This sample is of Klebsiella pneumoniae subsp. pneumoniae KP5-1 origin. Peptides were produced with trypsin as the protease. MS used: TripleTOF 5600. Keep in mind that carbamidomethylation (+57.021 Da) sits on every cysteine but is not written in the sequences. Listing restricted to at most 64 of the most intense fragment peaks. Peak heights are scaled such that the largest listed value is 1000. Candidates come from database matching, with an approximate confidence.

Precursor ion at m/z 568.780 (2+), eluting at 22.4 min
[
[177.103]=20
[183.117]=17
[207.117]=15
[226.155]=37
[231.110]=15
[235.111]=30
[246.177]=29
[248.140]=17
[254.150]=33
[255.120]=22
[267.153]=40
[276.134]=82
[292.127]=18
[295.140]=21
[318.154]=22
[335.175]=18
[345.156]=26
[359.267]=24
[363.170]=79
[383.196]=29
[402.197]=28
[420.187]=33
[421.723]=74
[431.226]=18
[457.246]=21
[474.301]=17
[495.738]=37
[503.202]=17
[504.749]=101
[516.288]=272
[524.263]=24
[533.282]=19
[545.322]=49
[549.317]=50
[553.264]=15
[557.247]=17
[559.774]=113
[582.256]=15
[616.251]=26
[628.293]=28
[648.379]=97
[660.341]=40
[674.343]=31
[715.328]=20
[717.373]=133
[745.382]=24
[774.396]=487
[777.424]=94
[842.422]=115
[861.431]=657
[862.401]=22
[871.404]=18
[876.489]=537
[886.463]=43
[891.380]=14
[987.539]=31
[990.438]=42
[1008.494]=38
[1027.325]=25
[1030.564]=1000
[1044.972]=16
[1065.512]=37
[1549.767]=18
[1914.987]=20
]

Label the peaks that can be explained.
235.111 is FS internal, 246.177 is y2, 248.140 is a3, 276.134 is b3, 292.127 is GFS internal, 335.175 is a4, 345.156 is b4-H2O, 359.267 is y3, 363.170 is b4, 420.187 is b5, 431.226 is y9^2, 474.301 is y4, 495.738 is y10-H2O^2, 504.749 is y10^2, 524.263 is y11-H2O^2, 533.282 is y11^2, 545.322 is y5, 559.774 is precursor-H2O^2, 660.341 is y6, 717.373 is y7, 774.396 is y8, 861.431 is y9, 891.380 is b10, 990.438 is b11, 1008.494 is y10, 1065.512 is y11

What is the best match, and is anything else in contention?
#1 AGFSGGDADLVK | 0.99

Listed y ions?
y2, y3, y4, y5, y6, y7, y8, y9, y10 and y11.

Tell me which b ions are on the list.
b3, b4, b5, b10 and b11.

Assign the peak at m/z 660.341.
The ion y6 gives the peak at m/z 660.341; it corresponds to the last 6 residues (DADLVK), charge 1+.